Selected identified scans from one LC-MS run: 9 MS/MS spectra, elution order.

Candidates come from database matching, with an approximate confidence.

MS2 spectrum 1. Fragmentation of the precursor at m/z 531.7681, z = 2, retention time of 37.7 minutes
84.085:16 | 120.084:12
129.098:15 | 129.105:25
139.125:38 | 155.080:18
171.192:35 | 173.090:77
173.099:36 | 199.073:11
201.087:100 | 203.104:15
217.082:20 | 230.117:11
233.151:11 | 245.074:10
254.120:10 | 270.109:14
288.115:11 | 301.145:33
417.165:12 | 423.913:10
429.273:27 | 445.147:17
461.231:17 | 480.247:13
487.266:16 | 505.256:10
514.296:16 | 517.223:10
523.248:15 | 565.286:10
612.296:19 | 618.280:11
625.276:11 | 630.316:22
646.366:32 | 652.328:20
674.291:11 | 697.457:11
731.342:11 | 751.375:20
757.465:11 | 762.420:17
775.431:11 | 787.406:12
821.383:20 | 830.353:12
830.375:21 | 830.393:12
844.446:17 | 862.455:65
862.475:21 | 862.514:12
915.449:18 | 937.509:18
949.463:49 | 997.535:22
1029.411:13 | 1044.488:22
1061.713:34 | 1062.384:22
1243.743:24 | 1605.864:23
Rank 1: AESEDGKLTL, 0.90
Calculated monoisotopic mass: 1061.5241 Da
Peaks accounted for: 201.087 is b2 | 173.090 is a2 | 862.455 is y8 | 646.366 is y6 | 844.446 is y8-H2O | 523.248 is precursor-NH3++ | 270.109 is b3-H2O | 417.165 is b4 | 830.393 is b8 | 775.431 is y7 | 288.115 is b3 | 233.151 is y2

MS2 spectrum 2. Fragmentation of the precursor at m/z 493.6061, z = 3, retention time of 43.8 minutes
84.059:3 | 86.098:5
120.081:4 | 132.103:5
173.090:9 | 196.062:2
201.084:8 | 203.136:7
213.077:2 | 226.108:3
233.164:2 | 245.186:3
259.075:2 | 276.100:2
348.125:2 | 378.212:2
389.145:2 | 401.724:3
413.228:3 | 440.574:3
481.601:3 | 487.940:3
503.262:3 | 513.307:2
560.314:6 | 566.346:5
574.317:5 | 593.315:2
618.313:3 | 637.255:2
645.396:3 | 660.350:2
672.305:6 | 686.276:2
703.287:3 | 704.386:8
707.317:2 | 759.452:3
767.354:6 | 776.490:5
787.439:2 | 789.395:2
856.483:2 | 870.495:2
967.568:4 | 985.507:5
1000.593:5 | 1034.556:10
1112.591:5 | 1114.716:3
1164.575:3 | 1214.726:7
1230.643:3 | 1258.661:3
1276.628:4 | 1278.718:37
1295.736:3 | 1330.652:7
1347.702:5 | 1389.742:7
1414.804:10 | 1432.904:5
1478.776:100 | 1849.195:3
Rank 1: AEM(ox)QNLKQKFIL, 0.99
Calculated monoisotopic mass: 1477.7963 Da
Source protein: Hyaluronan mediated motility receptor (HMMR, O75330)
Peaks accounted for: 1278.718 is y10 | 173.090 is a2 | 201.084 is b2 | 704.386 is y11++ | 1389.742 is y11-H2O | 1330.652 is b11-NH3 | 1214.726 is y10-CH4SO | 132.103 is y1 | 776.490 is y6 | 86.098 is imm L/I | 566.346 is y9++ | 1347.702 is b11 | 120.081 is imm F | 703.287 is b6 | 245.186 is y2 | 759.452 is y6-NH3 | 487.940 is precursor-NH3+++ | 348.125 is b3 | 686.276 is b6-NH3

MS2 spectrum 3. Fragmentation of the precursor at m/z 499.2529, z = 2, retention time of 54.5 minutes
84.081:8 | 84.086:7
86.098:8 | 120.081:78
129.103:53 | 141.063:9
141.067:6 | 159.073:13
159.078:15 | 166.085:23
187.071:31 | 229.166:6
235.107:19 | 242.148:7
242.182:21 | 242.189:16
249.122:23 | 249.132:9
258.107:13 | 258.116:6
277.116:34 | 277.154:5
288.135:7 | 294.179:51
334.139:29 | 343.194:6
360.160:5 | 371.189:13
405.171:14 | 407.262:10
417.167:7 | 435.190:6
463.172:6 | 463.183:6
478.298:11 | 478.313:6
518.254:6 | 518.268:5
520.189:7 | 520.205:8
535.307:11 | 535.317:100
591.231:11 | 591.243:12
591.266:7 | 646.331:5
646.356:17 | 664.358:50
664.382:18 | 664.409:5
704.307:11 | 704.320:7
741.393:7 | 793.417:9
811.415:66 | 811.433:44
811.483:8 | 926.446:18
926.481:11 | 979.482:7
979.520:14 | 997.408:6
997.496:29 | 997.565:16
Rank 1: ADFEGALKF, 0.99
Calculated monoisotopic mass: 996.4916 Da
Source protein: Rab GTPase-activating protein 1-like (RABGAP1L, Q5R372)
Peaks accounted for: 535.317 is y5 | 120.081 is imm F | 294.179 is y2 | 664.358 is y6 | 811.433 is y7 | 277.116 is int(FE) | 187.071 is b2 | 334.139 is b3 | 997.496 is precursor | 166.085 is y1 | 249.122 is int(FE-CO) | 242.182 is int(LK) | 926.446 is y8 | 646.356 is y6-H2O | 159.078 is a2 | 405.171 is int(FEGA) | 258.107 is int(EGA) | 371.189 is int(EGAL) | 591.243 is b6 | 478.298 is y4 | 407.262 is y3 | 793.417 is y7-H2O | 86.098 is imm L/I | 520.205 is b5 | 84.081 is imm K-NH3 | 704.320 is b7 | 242.148 is int(GAL) | 435.190 is a4 | 463.183 is b4 | 277.154 is y2-NH3

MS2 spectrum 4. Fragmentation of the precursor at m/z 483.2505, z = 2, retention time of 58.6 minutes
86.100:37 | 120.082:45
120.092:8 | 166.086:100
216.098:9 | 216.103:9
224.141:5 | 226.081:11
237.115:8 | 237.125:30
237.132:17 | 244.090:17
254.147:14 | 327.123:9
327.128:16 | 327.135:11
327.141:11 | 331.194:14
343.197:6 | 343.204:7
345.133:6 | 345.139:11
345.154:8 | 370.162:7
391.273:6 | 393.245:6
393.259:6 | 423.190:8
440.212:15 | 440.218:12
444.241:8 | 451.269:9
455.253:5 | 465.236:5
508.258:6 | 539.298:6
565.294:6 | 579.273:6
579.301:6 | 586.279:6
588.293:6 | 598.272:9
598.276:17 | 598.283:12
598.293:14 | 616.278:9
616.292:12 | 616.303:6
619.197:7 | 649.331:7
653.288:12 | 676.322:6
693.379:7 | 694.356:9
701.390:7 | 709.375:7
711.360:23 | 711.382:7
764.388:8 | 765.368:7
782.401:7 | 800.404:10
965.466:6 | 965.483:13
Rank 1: NETIGTLAF, 0.98
Calculated monoisotopic mass: 964.4866 Da
Source protein: Ubiquitin conjugation factor E4 A (UBE4A, Q14139)
Peaks accounted for: 166.086 is y1 | 120.082 is imm F | 237.125 is y2 | 711.360 is b7-H2O | 244.090 is b2 | 327.128 is b3-H2O | 440.212 is b4-H2O | 965.483 is precursor | 616.292 is b6 | 598.283 is b6-H2O | 226.081 is b2-H2O | 345.139 is b3 | 800.404 is b8 | 216.098 is a2 | 451.269 is y4 | 782.401 is b8-H2O | 508.258 is y5 | 343.197 is int(GTLA) | 588.293 is a6

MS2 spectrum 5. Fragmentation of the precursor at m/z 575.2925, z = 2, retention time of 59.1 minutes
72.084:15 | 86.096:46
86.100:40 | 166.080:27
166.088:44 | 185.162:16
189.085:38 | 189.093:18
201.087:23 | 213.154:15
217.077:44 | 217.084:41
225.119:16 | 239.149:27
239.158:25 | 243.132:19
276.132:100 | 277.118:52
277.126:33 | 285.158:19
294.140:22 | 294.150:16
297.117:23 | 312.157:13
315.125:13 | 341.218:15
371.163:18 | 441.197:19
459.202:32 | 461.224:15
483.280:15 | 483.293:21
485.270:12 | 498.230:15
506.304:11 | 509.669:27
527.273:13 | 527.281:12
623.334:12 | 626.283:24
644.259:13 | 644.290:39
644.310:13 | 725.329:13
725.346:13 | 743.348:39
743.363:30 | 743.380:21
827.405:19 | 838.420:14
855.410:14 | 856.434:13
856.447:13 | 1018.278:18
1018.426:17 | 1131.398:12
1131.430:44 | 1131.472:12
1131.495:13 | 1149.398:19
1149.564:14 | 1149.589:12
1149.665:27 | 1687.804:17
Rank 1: SELEGQVLQF, 0.99
Calculated monoisotopic mass: 1148.5714 Da
Source protein: Lysine-specific histone demethylase 2 (KDM1B, Q8NB78)
Peaks accounted for: 276.132 is y2-H2O | 277.118 is y2-NH3 | 86.096 is imm L/I | 166.088 is y1 | 217.084 is b2 | 644.290 is b6 | 189.085 is a2 | 459.202 is b4 | 743.363 is b7 | 626.283 is b6-H2O | 294.140 is y2 | 285.158 is int(GQV) | 441.197 is b4-H2O | 341.218 is int(QVL) | 498.230 is b5-H2O | 72.084 is imm V | 838.420 is b8-H2O | 725.346 is b7-H2O | 856.447 is b8 | 312.157 is b3-H2O | 1149.589 is precursor | 506.304 is y4

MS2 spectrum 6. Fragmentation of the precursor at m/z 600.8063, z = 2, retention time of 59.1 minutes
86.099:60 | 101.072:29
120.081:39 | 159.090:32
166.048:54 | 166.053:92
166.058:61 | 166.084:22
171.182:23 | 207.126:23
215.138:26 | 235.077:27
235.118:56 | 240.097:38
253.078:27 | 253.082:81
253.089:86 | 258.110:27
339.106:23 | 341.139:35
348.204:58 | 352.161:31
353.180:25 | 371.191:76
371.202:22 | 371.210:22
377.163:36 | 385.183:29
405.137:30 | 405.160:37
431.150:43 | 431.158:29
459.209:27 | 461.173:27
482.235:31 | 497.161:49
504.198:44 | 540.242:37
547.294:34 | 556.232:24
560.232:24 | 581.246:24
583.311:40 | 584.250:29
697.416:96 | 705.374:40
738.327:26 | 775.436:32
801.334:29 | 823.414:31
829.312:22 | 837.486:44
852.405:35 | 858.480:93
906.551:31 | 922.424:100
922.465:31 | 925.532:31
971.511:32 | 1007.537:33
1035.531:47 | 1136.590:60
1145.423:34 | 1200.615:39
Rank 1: M(ox)EQVPHIALF, 0.99
Calculated monoisotopic mass: 1199.6009 Da
Source protein: Serine/threonine-protein phosphatase 4 regulatory subunit 1 (PPP4R1, Q8TF05)
Peaks accounted for: 697.416 is y6 | 86.099 is imm L/I | 1035.531 is b9 | 504.198 is b4 | 120.081 is imm F | 1200.615 is precursor | 377.163 is a3 | 1007.537 is a9 | 922.465 is b8 | 405.137 is b3 | 101.072 is imm Q | 584.250 is b5-NH3 | 738.327 is b6 | 166.084 is y1

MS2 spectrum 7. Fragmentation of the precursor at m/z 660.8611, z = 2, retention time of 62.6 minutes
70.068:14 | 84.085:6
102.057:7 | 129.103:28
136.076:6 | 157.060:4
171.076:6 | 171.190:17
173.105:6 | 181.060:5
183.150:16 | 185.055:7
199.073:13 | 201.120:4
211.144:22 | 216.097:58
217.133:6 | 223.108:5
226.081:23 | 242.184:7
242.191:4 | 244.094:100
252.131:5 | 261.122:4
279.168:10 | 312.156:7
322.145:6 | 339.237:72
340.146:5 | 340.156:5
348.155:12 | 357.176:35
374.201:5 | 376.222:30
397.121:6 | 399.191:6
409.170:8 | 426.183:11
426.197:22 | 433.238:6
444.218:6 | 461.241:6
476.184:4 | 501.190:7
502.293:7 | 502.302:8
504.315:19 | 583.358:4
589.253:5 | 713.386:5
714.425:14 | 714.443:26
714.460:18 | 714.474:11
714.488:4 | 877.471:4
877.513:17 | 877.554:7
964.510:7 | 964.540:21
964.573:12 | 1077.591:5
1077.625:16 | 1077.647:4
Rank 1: NEISYPLKPFL, 0.99
Calculated monoisotopic mass: 1319.7125 Da
Peaks accounted for: 244.094 is b2 | 339.237 is int(PLK) | 216.097 is a2 | 357.176 is b3 | 376.222 is y3 | 226.081 is b2-H2O | 426.197 is b4-H2O | 211.144 is int(PL) | 964.540 is y8 | 504.315 is y4 | 714.460 is y6 | 877.513 is y7 | 1077.625 is y9 | 183.150 is int(PL-CO) | 348.155 is int(SYP) | 279.168 is y2 | 502.302 is int(YPLK) | 242.184 is int(LK) | 102.057 is imm E | 461.241 is int(ISYP) | 444.218 is b4 | 136.076 is imm Y | 340.146 is b3-NH3 | 374.201 is int(YPL) | 589.253 is b5-H2O | 261.122 is int(YP) | 583.358 is int(PLKPF) | 201.120 is int(IS)

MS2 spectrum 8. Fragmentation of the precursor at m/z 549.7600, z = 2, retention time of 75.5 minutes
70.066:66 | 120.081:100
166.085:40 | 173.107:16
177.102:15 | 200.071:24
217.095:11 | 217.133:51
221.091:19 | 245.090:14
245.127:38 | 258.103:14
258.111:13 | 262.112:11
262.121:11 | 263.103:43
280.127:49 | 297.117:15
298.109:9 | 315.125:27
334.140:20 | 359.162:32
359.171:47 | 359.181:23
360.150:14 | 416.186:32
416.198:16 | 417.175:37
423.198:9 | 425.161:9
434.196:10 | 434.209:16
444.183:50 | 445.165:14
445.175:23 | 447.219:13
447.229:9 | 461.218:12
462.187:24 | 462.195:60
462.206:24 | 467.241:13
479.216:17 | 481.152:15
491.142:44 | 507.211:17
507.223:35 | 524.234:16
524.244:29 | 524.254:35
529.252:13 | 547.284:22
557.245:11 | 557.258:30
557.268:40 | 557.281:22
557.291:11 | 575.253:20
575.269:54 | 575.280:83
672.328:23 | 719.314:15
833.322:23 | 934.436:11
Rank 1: QEGFIPFNF, 0.90
Calculated monoisotopic mass: 1097.5182 Da
Source protein: Tyrosine-protein kinase Lck (LCK, P06239)
Peaks accounted for: 120.081 is imm F | 575.280 is b5 | 70.066 is imm P | 462.195 is b4 | 217.133 is int(PF-CO) | 444.183 is b4-H2O | 280.127 is y2 | 359.171 is int(PFN) | 263.103 is y2-NH3 | 557.268 is b5-H2O | 166.085 is y1 | 245.127 is int(PF) | 524.254 is y4 | 507.223 is y4-NH3 | 315.125 is b3 | 672.328 is b6 | 445.175 is b4-NH3 | 547.284 is a5 | 334.140 is int(EGF) | 297.117 is b3-H2O | 447.219 is int(EGFI) | 258.111 is b2 | 262.121 is y2-H2O | 434.196 is a4

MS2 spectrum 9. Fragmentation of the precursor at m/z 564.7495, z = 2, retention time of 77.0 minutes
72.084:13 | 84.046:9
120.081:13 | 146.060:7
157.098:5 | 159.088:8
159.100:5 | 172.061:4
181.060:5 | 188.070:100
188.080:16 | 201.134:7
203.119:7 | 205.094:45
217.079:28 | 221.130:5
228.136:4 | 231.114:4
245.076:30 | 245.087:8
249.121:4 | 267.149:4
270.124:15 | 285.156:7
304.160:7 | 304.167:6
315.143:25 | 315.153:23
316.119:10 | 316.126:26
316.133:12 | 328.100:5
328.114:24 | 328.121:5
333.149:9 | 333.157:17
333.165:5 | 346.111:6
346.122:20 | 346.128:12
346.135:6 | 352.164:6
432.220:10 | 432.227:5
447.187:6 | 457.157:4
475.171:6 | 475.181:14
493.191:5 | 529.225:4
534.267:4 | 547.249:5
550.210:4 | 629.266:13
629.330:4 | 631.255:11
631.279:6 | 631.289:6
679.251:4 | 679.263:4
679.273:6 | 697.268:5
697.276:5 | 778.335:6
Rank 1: DETFFGVQW, 0.99
Calculated monoisotopic mass: 1127.4924 Da
Source protein: CD70 antigen (CD70, P32970)
Peaks accounted for: 205.094 is y1 | 245.076 is b2 | 217.079 is a2 | 316.126 is y2-NH3 | 315.143 is y2-H2O | 328.114 is b3-H2O | 346.122 is b3 | 333.157 is y2 | 475.181 is b4-H2O | 120.081 is imm F | 432.220 is int(FGVQ) | 84.046 is imm E-H2O | 285.156 is int(GVQ) | 304.167 is int(FGV) | 352.164 is int(FFG) | 778.335 is b7-H2O | 679.273 is b6-H2O | 697.276 is b6 | 493.191 is b4 | 432.227 is y3

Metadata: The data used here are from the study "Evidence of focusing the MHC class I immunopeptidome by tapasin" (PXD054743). Species of origin: Homo sapiens. Non-denaturing cell lysis, MHC class I immunoaffinity purification with pan-HLA class I antibody W6/32, acid elution of peptides, fractionation into 9 peptide pools per line; DDA on a SCIEX TripleTOF 5600+. Sample details: strain: LCL 721.220; material: B-lymphoblast cell line; genotype: HLA-B*44:05 W147A mutant with tapasin; extract: MHC class I immunoaffinity purified peptides, acid eluted; fraction: 3. Prep note: protease digestion skipped. MS/MS acquired on TripleTOF 5600.